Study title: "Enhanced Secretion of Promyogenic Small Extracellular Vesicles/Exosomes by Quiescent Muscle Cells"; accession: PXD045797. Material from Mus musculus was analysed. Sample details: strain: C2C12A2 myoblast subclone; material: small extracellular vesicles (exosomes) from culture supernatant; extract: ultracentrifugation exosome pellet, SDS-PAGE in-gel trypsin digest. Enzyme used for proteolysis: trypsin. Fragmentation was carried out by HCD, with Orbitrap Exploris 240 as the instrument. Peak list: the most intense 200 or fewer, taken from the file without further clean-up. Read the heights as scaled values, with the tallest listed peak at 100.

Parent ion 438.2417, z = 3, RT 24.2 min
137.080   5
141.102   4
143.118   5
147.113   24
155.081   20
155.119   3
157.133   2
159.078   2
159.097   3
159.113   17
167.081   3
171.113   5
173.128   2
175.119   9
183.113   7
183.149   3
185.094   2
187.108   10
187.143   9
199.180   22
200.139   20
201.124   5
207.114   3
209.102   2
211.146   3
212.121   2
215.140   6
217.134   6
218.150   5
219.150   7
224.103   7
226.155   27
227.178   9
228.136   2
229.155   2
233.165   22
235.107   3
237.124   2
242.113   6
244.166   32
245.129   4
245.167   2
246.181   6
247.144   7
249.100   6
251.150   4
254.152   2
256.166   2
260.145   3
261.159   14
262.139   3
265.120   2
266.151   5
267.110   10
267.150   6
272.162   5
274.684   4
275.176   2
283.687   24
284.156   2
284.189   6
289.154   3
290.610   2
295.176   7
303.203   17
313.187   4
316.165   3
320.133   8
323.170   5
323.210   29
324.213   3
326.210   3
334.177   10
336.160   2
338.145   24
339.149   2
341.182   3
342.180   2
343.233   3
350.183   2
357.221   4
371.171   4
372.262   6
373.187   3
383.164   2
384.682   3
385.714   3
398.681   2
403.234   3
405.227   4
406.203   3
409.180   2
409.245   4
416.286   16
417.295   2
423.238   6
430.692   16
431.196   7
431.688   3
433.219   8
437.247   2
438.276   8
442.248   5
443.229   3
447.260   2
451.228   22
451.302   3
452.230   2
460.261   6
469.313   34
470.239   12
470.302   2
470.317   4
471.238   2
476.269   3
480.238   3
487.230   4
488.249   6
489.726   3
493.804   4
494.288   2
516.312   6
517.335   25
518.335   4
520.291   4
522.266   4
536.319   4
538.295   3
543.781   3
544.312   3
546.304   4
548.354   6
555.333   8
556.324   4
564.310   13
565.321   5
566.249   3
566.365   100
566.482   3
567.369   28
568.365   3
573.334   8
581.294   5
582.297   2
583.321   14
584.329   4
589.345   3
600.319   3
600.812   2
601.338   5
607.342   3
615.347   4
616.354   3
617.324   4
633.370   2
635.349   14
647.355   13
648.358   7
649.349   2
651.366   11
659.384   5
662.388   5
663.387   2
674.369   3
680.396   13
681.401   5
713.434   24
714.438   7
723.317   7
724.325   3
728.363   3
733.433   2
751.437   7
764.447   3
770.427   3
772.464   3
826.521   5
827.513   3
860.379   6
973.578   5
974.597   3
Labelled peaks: 147.11 [y1]; 218.15 [y2]; 480.24 [y4]; 723.32 [y7]; 860.38 [y8]; 430.69 [y8^2]; 487.23 [y9^2]; 543.78 [y10^2]; 600.32 [y11^2]; 227.18 [b2]; 200.14 [y2-H2O]; 201.12 [y2-NH3]; 199.18 [a2]; 431.20 [y8^2+i]; 724.33 [y7+i]
Possible identities: {"LLLLHGADMMAK": "high"}
Modifications: none
Formula: C58H101N15O15S2
Precursor error: -0.8 ppm
Explained intensity: 11%
Bonds covered: 8 of 11
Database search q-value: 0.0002
From protein: Ankyrin repeat domain-containing protein 2 (Ankrd2, Q9WV06)
Precursor neutral mass: 1311.703 Da
Stretches of unproven order: G6-D8
Likely also present: EHALLAYTLGVK (3+, m/z 438.92): 246.18 [y2]; 267.11 [b2]; 303.20 [y3]; 338.15 [b3]; 416.29 [y4]; 451.23 [b4]; 517.34 [y5]; 635.35 [b6]; 680.40 [y6]; 751.44 [y7]